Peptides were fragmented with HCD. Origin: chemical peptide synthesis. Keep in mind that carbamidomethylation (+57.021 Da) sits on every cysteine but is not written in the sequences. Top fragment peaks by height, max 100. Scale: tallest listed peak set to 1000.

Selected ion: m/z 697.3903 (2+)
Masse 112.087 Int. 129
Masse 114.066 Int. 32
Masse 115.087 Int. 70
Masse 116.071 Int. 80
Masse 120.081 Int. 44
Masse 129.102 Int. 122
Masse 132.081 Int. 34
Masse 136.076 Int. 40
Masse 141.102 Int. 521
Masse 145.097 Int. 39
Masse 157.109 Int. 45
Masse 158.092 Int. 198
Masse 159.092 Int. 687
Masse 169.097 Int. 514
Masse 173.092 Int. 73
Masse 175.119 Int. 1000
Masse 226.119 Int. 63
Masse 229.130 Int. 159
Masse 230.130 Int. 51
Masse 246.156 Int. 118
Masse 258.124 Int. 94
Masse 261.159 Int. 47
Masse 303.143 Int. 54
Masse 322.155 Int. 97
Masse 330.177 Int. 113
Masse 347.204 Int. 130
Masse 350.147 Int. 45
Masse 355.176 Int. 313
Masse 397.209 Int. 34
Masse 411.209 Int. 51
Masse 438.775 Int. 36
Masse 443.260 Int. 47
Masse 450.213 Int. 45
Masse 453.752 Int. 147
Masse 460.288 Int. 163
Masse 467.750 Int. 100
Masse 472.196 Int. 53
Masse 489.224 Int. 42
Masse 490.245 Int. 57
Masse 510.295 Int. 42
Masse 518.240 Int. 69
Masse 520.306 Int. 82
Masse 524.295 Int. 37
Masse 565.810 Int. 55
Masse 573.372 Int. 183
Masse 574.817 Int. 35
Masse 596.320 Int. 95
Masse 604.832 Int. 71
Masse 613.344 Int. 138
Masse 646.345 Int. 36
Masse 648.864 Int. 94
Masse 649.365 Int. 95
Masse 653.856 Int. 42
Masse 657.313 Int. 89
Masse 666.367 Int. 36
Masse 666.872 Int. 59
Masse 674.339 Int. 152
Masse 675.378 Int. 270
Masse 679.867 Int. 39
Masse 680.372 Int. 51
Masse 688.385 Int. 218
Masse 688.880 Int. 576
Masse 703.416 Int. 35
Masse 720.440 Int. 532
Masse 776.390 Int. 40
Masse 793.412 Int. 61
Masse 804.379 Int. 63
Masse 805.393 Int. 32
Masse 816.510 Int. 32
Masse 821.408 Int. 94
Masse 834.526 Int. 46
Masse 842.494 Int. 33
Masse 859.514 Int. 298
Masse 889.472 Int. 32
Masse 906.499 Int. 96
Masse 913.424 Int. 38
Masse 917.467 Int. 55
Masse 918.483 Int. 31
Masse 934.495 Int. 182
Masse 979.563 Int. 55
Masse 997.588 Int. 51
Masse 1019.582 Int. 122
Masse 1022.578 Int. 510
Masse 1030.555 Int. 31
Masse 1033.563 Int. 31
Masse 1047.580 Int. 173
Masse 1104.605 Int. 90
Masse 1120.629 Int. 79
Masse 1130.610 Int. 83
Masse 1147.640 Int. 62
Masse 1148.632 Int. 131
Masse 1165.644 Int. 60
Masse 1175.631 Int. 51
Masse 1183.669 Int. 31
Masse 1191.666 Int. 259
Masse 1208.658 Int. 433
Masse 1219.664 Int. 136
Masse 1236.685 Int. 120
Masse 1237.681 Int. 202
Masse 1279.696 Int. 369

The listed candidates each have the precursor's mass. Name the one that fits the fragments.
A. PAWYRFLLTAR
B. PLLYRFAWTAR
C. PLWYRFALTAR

The answer is PAWYRFLLTAR, option A. The b and y ion matches total 23 for A, 9 for B and 12 for C.

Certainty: 0.99
Fragment assignments:
y1	175.119
y2	246.156
y3	347.204
y4	460.288
y5	573.372
y6	720.440
y7++	438.775
y8++	520.306
y9++	613.344
y10++	648.864
b2	169.097
b3	355.176
b4	518.240
b5	674.339
b6	821.408
b6++	411.209
b7	934.495
b7++	467.750
b8	1047.580
b8++	524.295
b9	1148.632
b9++	574.817
b10	1219.664
y1-H2O	157.109
y1-NH3	158.092
y2-NH3	229.130
y3-NH3	330.177
y4-NH3	443.260
y6-NH3	703.416
y7-NH3	859.514
y8-NH3	1022.578
y9-NH3	1208.658
y9-NH3++	604.832
y10-NH3	1279.696
b5-NH3	657.313
b6-NH3	804.379
b7-NH3	917.467
b8-NH3	1030.555
b9-H2O	1130.610
b9-H2O++	565.810
a2	141.102
a4	490.245
a5	646.345
a6	793.412
a7	906.499
a8	1019.582
a9	1120.629
a10	1191.666
prec-H2O++	688.385
prec-NH3++	688.880
int(TA-CO)	145.097
int(TA)	173.092
int(AW-CO)	230.130
int(AW)	258.124
int(FL)	261.159
imm(R-NH3)	112.087
imm(F)	120.081
imm(Y)	136.076
imm(W)	159.092
y10++ 13C	649.365